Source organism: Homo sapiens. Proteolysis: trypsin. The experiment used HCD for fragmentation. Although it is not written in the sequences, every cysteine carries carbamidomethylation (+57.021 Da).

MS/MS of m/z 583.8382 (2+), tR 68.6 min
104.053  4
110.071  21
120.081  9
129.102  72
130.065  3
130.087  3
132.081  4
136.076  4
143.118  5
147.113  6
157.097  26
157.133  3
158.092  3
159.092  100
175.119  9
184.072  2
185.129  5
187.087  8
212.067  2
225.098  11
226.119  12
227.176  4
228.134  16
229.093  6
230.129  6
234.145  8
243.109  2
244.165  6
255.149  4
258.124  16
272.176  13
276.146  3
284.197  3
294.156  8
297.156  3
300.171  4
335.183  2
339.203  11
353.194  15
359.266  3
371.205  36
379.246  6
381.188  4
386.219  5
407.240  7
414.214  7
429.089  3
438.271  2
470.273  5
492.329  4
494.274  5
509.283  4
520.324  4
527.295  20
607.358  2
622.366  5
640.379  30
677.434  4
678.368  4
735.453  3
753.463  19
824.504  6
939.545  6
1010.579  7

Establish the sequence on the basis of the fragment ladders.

The precursor is at m/z 583.8382, its charge is 2+, and its neutral mass is 1165.662 Da.

y series, reading in from the C-terminus, initial value water plus a proton (19.018):
y1 147.113: +128.095 = K
y2 234.145: +87.032 = S
y3 371.205: +137.060 = H
y4 470.273: +99.068 = V
y(n) 753.463: +283.190 = a gap that this step does not resolve
y(n) 939.545: +186.082 = W
y(n) 1010.579: +71.034 = A
Remainder from the last y ion to MH+: 156.09 = a gap that fits R, or G + V (order open)

In the b series, reading runs from the N-terminus and begins at a proton (1.007):
b(n) 157.097: +156.090 = a gap that fits R, or G + V (order open)
b(n) 228.134: +71.037 = A
b(n) 414.214: +186.080 = W
b(n) 527.295: +113.081 = L/I
b(n) 640.379: +113.084 = L/I

The complement of y 470.273 lies 57.02 from b 640.379: G

These singly charged ions give only part of the sequence: [156.090 Da]AWLLGVHSK. Read L as L or I.

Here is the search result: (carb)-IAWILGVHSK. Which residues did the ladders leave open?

The gap of 156.090 is (carb)-I, calculated 156.090.
Calculated mass 1165.661 Da; observed 1165.662 Da.

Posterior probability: 99%
Peak annotations: y1 +K (147.11) | y2 +S (234.15) | y3 +H (371.21) | y4 +V (470.27) | y7 +ILG (753.46) | y8 +W (939.55) | y9 +A (1010.58) | b1 +(carb)-I (157.10) | b2 +A (228.13) | b3 +W (414.21) | b4 +I (527.30) | b5 +L (640.38) | y1-NH3 (130.09) | y3-H2O (353.19) | y7-H2O (735.45) | b4-H2O (509.28) | b5-H2O (622.37) | a1 (129.10) | a3 (386.22) | HS internal (225.10) | IL internal (227.18) | AW-CO internal (230.13) | AW internal (258.12) | WI-CO internal (272.18) | ILG internal (284.20) | GVH internal (294.16) | WI internal (300.17) | GVHS internal (381.19) | LGVH internal (407.24) | H immonium (110.07) | W immonium (159.09)